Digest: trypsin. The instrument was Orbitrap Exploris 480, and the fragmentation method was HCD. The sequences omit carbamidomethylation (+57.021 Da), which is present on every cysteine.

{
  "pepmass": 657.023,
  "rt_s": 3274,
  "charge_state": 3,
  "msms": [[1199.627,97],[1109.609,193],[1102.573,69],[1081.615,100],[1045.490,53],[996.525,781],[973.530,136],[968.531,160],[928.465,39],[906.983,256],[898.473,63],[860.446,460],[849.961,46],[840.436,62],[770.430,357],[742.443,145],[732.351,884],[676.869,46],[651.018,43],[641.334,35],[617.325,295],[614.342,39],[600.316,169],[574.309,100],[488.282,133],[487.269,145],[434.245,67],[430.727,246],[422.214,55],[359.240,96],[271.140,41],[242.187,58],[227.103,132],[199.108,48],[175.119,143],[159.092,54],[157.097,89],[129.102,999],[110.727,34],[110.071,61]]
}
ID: GVNFRPVPEIKDEELAR (prob. 99%)
Molecular formula: C87H141N25O27 | Calculated mass: 1968.0429 Da | Backbone bonds with an ion: 12 of 16 | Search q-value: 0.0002 | Measured neutral mass: 1968.047 Da | Order not shown by the fragments: G1-V2, F4-R5, P6-V7, L15-A16
Labelled peaks: a2 = 129.102 | b2 = 157.097 | y1 = 175.119 | PE-28 internal = 199.108 | PE internal = 227.103 | IK internal = 242.187 | b3 = 271.140 | y3 = 359.240 | y7-17(2+) = 422.214 | y7(2+) = 430.727 | b8(2+) = 434.245 | y8(2+) = 487.269 | y4 = 488.282 | b5 = 574.309 | y10(2+) = 600.316 | y5 = 617.325 | y11-17(2+) = 641.334 | parent-18(3+) = 651.018 | b12(2+) = 676.869 | y6 = 732.351 | b7 = 770.430 | y14(2+) = 849.961 | y7 = 860.446 | y15-17(2+) = 898.473 | y15(2+) = 906.983 | a9 = 968.531 | y8 = 973.530 | b9 = 996.525 | a10 = 1081.615 | y9 = 1102.573 | b10 = 1109.609 | y10 = 1199.627